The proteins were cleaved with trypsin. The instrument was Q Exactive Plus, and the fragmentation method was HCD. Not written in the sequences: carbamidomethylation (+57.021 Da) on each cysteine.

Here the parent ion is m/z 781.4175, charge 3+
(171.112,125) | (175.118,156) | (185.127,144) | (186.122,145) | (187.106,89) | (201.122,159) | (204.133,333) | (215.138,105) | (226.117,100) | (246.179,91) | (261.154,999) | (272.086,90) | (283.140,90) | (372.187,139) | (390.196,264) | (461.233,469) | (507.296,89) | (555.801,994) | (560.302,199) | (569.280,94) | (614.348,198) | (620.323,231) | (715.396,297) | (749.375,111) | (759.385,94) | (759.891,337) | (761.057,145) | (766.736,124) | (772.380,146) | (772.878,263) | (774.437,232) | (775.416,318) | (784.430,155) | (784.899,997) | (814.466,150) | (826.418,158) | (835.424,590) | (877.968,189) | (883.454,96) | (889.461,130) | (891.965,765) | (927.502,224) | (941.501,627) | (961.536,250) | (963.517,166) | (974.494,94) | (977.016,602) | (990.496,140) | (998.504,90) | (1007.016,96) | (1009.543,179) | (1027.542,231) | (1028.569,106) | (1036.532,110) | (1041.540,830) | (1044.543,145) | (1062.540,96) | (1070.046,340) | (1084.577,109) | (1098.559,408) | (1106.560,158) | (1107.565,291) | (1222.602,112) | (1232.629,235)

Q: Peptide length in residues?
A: 22 residues long.

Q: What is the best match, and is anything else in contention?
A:
* IAQGIRERADELTDTIVAEGGK (99%)

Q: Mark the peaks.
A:
  204.133 y2 +GK
  261.154 y3 +G
  390.196 y4 +E
  461.233 y5 +A
  560.302 y6 +V
  774.437 y8 +TI
  889.461 y9 +D
  990.496 y10 +T
  1232.629 y12 +EL
  185.127 b2 +IA
  555.801 b10(2+)
  620.323 b11(2+) +E
  784.899 b14(2+) +LTD
  835.424 b15(2+) +T
  891.965 b16(2+) +I
  941.501 b17(2+) +V
  977.016 b18(2+) +A
  1041.540 b19(2+) +E
  1070.046 b20(2+) +G
  1098.559 b21(2+) +G
  186.122 y2-H2O
  187.106 y2-NH3
  372.187 y4-H2O
  1007.016 y19-NH3(2+)
  1106.560 y21-NH3(2+)
  1222.602 b11-NH3
  826.418 b15-H2O(2+)
  883.454 b16-NH3(2+)
  171.112 GI internal
  215.138 LT internal

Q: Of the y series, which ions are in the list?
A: y2, y3, y4, y5, y6, y8, y9, y10 and y12.

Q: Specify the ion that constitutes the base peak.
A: What appears at m/z 261.154 is y3, namely the last 3 residues (GGK), charge 1+.

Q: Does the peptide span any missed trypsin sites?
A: The number of missed sites is 2: after R6 and R8.